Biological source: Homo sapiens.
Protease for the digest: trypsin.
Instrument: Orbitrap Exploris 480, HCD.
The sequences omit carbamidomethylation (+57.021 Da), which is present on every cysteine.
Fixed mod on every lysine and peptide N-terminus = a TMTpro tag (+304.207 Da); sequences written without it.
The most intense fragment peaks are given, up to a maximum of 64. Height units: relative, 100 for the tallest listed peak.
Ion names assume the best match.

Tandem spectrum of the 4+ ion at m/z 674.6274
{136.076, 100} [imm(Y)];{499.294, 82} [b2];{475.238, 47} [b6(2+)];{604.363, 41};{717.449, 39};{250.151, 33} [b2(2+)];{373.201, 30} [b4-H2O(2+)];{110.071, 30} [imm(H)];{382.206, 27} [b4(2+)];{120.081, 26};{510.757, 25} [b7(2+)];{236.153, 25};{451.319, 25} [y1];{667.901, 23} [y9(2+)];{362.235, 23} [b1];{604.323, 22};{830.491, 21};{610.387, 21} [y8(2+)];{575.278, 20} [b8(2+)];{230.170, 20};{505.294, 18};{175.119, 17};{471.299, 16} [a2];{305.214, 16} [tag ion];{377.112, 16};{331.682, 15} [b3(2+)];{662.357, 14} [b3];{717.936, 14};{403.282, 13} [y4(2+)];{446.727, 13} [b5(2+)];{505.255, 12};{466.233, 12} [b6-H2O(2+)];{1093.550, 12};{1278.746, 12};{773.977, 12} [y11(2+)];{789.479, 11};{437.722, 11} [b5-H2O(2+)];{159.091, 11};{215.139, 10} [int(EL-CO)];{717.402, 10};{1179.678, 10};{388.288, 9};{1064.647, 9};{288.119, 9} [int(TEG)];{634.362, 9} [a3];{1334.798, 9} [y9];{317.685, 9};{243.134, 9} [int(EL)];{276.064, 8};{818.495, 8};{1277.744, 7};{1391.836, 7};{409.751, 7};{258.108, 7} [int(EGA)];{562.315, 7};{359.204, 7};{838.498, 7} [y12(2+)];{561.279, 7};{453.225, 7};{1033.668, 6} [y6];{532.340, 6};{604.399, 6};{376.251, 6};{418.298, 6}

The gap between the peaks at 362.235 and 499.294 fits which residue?
A gap of 137.059 fits histidine (H), residue mass 137.059.

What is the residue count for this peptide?
Length: 19 residues.

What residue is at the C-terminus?
K = lysine.

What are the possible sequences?
#1 GHYTEGAELVDSVLDVVRK	very strong

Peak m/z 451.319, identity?
Peak at m/z 451.319, assigned y1: the last residue (K), charge 1+.

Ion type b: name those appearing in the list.
b1, b2, b3, b4, b5, b6, b7 and b8.

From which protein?
Tubulin beta-3 chain (TUBB3, Q13509), residues 104 to 122 (other genes whose proteins hold it: 4).